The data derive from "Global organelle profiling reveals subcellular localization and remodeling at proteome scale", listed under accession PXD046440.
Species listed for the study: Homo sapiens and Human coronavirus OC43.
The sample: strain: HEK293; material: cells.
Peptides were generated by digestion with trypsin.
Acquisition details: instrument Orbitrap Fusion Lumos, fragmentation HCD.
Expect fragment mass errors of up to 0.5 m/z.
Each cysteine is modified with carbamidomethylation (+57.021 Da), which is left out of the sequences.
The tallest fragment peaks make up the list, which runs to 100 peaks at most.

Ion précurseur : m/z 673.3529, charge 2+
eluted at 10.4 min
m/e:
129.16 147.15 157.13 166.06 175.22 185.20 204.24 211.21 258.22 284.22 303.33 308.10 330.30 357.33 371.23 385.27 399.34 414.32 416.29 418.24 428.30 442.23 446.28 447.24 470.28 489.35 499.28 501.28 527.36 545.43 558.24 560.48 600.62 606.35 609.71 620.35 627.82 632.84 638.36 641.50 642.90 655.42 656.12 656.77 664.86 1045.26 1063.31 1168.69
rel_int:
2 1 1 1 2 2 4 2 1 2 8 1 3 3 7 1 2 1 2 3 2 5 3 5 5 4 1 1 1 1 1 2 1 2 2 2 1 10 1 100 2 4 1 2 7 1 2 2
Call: RM(ox)LQQQEQLR
How sure: 0.75
Competing matches: QQQLEEMRKR (confidence 0.10)
Matched peaks, assuming the first: 175.22 (y1)